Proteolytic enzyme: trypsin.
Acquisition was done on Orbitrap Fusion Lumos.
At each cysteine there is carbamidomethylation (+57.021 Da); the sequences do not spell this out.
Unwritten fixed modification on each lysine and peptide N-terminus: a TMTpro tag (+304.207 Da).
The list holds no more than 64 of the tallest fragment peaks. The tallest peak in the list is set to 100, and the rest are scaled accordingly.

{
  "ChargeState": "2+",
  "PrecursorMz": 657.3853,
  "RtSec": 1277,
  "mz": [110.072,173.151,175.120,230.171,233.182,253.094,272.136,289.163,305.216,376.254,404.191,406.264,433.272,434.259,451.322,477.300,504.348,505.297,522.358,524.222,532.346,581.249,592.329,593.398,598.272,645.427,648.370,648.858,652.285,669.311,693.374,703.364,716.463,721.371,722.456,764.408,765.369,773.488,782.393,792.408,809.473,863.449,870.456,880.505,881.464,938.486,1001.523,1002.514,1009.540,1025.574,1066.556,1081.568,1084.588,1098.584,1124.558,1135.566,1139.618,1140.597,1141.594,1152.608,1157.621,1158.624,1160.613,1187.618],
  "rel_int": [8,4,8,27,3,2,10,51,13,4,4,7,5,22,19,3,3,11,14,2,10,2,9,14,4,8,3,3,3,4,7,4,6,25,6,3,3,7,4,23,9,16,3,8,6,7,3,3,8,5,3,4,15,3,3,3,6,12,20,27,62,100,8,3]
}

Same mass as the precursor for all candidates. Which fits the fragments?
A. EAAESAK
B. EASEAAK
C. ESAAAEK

Option B. In terms of matched b and y ions, the counts are 8 for A, 11 for B and 5 for C.

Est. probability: 0.99
Peak assignments: y1+ at 451.322, y2+ at 522.358, y3+ at 593.398, y5+ at 809.473, y6+ at 880.505, b1+ at 434.259, b2+ at 505.297, b3+ at 592.329, b4+ at 721.371, b5+ at 792.408, b6+ at 863.449, y2-H2O+ at 504.348, b4-H2O+ at 703.364, a1+ at 406.264, a2+ at 477.300, a4+ at 693.374, cleaved tag at 305.216
Probably co-isolated: AGVLAGHDNR, charge 2, m/z 657.37; its peaks: y1+ at 175.120, y2+ at 289.163, y3+ at 404.191, b2+ at 433.272, b3+ at 532.346, y5+ at 598.272, b4+ at 645.427, y6+ at 669.311, b5+ at 716.463, b6+ at 773.488, y7+ at 782.393, y8+ at 881.464, y9+ at 938.486, b8+ at 1025.574, b9+ at 1139.618